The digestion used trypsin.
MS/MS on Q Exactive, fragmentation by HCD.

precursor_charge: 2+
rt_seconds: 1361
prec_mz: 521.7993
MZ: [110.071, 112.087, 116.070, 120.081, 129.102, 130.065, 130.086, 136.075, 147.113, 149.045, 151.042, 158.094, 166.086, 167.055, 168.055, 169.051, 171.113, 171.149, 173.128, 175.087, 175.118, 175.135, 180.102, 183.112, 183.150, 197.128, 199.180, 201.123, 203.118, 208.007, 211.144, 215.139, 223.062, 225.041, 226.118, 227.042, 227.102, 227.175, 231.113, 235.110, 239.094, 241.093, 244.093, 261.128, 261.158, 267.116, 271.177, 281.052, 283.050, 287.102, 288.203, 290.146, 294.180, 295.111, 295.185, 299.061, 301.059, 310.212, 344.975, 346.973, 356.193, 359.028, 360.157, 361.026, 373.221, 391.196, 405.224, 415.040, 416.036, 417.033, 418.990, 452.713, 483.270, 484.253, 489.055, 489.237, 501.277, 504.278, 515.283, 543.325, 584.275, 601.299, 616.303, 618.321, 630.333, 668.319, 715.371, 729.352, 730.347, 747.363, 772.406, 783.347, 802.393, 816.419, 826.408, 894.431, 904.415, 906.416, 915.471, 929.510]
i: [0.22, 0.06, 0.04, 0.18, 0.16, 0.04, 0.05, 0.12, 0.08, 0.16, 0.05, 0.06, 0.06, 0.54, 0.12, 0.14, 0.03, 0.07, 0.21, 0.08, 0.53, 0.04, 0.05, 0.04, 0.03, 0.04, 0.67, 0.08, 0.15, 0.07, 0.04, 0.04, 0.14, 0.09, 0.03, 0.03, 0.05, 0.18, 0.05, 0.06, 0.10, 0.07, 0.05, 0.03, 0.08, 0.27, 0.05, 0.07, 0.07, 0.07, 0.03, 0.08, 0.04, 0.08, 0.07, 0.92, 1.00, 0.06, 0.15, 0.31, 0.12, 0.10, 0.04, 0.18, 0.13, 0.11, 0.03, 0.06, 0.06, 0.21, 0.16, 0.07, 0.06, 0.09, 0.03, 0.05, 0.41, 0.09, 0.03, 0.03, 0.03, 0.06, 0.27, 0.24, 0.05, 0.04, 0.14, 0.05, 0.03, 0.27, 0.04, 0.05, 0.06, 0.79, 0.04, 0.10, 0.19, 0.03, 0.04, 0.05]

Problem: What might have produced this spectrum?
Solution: LITVDQPTR
Est. probability: 0.99

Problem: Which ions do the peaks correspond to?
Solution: imm. R-NH3 = 112.087, y1-NH3 = 158.094, y1 = 175.118, a2 = 199.180, b2 = 227.175, b3-H2O = 310.212, y3-NH3 = 356.193, y3 = 373.221, y4-H2O = 483.270, y4-NH3 = 484.253, y4 = 501.277, y5 = 616.303, y6 = 715.371, y7 = 816.419, y8 = 929.510

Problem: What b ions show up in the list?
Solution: b2.